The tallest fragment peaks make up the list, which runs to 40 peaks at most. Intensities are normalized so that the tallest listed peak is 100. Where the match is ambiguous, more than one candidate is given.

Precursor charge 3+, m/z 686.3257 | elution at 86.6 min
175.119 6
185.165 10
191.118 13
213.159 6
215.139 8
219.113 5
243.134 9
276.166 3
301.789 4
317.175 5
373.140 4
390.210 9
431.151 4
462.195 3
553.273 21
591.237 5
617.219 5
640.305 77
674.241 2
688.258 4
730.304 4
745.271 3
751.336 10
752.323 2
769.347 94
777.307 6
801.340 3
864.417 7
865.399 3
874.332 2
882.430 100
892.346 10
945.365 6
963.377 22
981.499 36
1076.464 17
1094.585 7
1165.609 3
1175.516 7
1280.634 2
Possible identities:
1. AFQDEWDALVLESYNTR, 99%
PTMs: none | Elemental formula: C92H133N23O31 | Monoisotopic mass: 2055.9538 Da | Matched intensity: 93% | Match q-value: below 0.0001 | Source protein: Pre-mRNA-processing factor 19 (SMACR_02058, A0A8S8ZQC8) | Stretches of unproven order: A1-F2, Q3-D4
Annotated peaks: 175.119 is y1; 276.166 is y2; 390.210 is y3; 553.273 is y4; 640.305 is y5; 769.347 is y6; 882.430 is y7; 981.499 is y8; 1094.585 is y9; 1165.609 is y10; 1280.634 is y11; 219.113 is b2; 462.195 is b4; 591.237 is b5; 777.307 is b6; 892.346 is b7; 963.377 is b8; 1076.464 is b9; 1175.516 is b10; 751.336 is y6-H2O; 752.323 is y6-NH3; 864.417 is y7-H2O; 865.399 is y7-NH3; 874.332 is b7-H2O; 945.365 is b8-H2O; 191.118 is a2; 185.165 is internal LV-CO; 213.159 is internal LV; 215.139 is internal LE-CO; 243.134 is internal LE

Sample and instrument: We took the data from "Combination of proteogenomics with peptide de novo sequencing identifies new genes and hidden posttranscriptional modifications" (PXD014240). Material from Sordaria macrospora was analysed. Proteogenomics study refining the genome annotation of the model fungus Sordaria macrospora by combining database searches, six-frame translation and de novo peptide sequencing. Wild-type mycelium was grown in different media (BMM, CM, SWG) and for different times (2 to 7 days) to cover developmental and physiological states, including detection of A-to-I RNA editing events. Recorded for this sample: strain: R19027 (wild type); genotype: wild type; genome: PRJNA391581; material: mycelium; time: 7 days; medium: BMM liquid medium; method: trypsin digestion, pH 8. Digestion: trypsin.